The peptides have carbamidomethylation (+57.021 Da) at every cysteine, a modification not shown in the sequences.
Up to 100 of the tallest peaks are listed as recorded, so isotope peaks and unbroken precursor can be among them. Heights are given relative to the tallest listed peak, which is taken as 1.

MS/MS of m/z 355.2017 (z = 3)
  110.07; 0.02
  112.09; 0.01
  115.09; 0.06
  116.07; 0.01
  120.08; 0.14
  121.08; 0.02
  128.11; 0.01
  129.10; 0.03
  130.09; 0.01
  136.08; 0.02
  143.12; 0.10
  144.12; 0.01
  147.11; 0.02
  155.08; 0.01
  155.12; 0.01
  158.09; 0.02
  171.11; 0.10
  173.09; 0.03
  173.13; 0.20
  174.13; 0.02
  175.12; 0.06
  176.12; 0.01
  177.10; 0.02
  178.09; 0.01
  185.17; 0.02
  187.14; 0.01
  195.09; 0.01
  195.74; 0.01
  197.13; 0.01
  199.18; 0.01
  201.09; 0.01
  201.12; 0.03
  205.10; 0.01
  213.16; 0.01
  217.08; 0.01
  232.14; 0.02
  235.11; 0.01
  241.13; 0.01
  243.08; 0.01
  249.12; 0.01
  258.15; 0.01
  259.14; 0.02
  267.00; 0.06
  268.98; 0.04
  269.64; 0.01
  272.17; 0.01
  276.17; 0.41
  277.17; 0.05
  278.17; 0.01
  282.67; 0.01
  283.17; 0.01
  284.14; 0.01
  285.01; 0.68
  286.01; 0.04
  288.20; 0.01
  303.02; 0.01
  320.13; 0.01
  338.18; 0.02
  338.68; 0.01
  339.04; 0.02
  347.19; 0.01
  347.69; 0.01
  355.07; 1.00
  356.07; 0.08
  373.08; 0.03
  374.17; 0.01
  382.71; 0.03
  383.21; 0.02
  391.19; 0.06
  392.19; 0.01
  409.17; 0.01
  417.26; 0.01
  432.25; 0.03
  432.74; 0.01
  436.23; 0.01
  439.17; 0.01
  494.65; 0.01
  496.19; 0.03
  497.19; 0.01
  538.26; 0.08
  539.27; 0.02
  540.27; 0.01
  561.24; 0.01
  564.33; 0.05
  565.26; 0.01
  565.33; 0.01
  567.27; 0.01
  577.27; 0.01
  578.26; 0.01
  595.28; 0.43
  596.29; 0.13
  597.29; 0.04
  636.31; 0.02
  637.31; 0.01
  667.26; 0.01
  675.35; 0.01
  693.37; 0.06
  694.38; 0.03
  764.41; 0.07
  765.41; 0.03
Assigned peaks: {"147.11": "y1 +K", "417.26": "y3 +NR", "564.33": "y4 +F", "282.67": "y4(2+)", "693.37": "y5 +E", "347.19": "y5(2+)", "764.41": "y6 +A", "382.71": "y6(2+)", "201.12": "b2 +SL", "129.10": "y1-H2O", "130.09": "y1-NH3", "338.18": "y5-H2O(2+)", "173.13": "a2", "112.09": "immonium R-NH3", "120.08": "immonium F", "121.08": "immonium F M+1", "174.13": "a2 M+1", "283.17": "y4(2+) M+1", "338.68": "y5-H2O(2+) M+1", "347.69": "y5(2+) M+1", "383.21": "y6(2+) M+1", "565.33": "y4 M+1", "765.41": "y6 M+1"}
Ranking:
* SLVAEFNRK, probability 99%
PTMs: none
Theoretical neutral mass: 1062.5822 Da
Precursor mass error: +1.0 ppm
Bond coverage: 6 of 8
Protein match: Sialate:O-sulfotransferase 1 (WSCD1, Q658N2)
Taxon: Homo sapiens

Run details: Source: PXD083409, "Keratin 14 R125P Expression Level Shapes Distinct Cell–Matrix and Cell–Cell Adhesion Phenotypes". In terms of species, the sample is from Homo sapiens. Protein cleavage by trypsin. Instrument = Q Exactive HF.